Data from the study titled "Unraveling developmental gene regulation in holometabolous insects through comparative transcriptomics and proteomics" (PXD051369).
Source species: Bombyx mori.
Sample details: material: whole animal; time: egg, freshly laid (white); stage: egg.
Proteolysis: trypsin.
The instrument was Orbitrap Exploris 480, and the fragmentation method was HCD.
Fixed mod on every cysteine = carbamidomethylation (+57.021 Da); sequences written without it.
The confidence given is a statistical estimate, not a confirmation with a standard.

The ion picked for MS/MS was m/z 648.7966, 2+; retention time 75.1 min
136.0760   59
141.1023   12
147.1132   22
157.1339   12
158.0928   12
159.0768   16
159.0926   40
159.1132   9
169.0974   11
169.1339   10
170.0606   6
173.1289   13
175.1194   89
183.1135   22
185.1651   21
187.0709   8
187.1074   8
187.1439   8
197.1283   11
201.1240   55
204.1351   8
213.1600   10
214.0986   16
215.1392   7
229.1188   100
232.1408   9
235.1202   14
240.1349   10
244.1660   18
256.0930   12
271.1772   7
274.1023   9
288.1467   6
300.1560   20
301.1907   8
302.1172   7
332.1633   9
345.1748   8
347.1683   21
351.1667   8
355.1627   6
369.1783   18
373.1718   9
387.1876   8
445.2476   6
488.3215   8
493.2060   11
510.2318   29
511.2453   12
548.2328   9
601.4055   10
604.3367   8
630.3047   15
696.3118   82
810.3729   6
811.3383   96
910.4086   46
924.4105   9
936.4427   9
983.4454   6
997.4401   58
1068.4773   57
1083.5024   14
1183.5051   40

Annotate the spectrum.
136.0760	imm Y
158.0928	y1-NH3
159.0768	internal AS
159.0926	imm W
159.1132	internal SV-CO
169.0974	internal SV-H2O
175.1194	y1
187.0709	internal DA
187.1074	internal SV
201.1240	a2
229.1188	b2
256.0930	internal DAS-H2O
274.1023	internal DAS
300.1560	b3
347.1683	y3
369.1783	b4-H2O
373.1718	internal DASV
387.1876	b4
493.2060	y4-NH3
510.2318	y4
696.3118	y5
811.3383	y6
910.4086	y7
997.4401	y8
1068.4773	y9
1183.5051	y10

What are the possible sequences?
LDASVDWYGDR
How sure: almost certain

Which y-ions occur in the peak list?
y1, y3, y4, y5, y6, y7, y8, y9 and y10.

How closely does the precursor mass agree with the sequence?
The theoretical value, m/z 648.7964, yields a relative error of +0.3 ppm.

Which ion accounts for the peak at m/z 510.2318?
m/z 510.2318 is y4: the last 4 residues (YGDR), charge 1+.